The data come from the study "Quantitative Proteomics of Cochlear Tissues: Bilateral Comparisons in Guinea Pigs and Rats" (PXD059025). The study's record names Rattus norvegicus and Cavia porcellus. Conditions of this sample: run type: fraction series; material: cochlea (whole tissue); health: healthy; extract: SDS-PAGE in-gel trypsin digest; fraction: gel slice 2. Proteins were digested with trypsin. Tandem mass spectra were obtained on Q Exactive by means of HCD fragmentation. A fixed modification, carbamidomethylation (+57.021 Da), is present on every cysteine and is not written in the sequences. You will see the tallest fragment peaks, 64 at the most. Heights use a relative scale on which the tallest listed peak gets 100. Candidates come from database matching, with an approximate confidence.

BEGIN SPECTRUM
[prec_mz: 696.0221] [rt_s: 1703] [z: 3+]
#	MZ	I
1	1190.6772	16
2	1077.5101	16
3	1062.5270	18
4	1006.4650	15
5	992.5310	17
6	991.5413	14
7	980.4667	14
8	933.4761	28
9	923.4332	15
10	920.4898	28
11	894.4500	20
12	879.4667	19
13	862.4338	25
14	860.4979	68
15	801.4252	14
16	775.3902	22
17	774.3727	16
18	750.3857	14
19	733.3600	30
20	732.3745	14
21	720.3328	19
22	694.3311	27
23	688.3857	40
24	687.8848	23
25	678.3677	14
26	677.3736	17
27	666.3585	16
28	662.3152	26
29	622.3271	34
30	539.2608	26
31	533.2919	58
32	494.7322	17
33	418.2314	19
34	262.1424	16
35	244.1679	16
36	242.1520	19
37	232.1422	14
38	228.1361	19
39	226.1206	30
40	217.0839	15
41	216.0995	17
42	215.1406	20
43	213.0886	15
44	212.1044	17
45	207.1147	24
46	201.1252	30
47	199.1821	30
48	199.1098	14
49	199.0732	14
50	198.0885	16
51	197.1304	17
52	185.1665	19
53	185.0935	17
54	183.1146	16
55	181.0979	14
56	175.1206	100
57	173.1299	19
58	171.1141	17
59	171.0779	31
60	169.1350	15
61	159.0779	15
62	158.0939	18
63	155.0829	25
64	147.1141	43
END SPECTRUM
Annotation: 147.11 y(1)+ +K, 262.14 y(2)+ +D, 418.23 y(4)+ +GV, 622.33 y(6)+ +GF, 750.39 y(7)+ +Q, 920.49 y(9)+ +GL, 991.54 y(10)+ +A, 923.43 b(8)+, 732.37 y(7)-H2O+, 733.36 y(7)-NH3+, 720.33 b(6)-NH3+, 1006.47 b(9)-H2O+, 1077.51 b(10)-H2O+, 539.26 b(10)-H2O++, 242.15 int AGL
Proposed peptides: {"QERPPEEGTAAGLQGFGVDK": "fairly high"}
Elemental formula: C89H140N26O32 | Mass error: +15.2 ppm | Explained intensity: 22% | Cleavages seen: 8 of 19 | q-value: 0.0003 | Species: Rattus norvegicus | Neutral mass: 2085.044 Da